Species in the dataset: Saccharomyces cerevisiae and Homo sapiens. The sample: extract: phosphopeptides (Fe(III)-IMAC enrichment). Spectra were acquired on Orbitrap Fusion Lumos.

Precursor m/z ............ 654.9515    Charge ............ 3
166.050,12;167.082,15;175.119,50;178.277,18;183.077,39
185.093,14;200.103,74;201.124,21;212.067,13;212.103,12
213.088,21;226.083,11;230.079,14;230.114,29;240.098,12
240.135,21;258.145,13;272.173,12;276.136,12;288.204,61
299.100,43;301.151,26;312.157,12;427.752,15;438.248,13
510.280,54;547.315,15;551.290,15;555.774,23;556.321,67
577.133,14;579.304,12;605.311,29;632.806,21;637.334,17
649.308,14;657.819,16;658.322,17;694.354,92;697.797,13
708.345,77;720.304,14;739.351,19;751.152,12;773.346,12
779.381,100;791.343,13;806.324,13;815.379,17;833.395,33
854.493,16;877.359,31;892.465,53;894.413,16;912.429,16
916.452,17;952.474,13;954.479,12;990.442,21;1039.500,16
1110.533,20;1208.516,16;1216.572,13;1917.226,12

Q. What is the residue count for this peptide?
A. Residues: 17.

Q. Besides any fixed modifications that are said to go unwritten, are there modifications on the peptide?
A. Yes, the following: oxidation on M9 and phosphorylation on S13.

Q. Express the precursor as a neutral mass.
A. First m/z − 1.00728, then × 3: 1961.833 Da.

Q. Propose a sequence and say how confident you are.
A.
- AQTSYGFAM(+15.99)LAES(+79.97)PHTR | 99%

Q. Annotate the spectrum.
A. 175.119 (y1) | 510.280 (y4) | 806.324 (y6) | 877.359 (y7) | 990.442 (y8) | 1208.516 (y10) | 200.103 (b2) | 301.151 (b3) | 579.304 (y5-H3PO4) | 708.345 (y6-H3PO4) | 779.381 (y7-H3PO4) | 892.465 (y8-H3PO4) | 1039.500 (y9-H3PO4) | 1110.533 (y10-H3PO4) | 555.774 (y10-H3PO4++) | 657.819 (y12-H3PO4++) | 697.797 (y12-H2O++) | 739.351 (y13-H3PO4++) | 833.395 (y15-H3PO4++) | 183.077 (b2-NH3) | 212.103 (int. QT-H2O) | 230.114 (int. QT) | 276.136 (int. GFA) | 658.322 (y12-H3PO4++ isotope)

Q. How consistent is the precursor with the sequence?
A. -0.8 ppm, based on a calculated m/z of 654.9520.

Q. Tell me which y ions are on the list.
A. y1, y4, y6, y7, y8 and y10.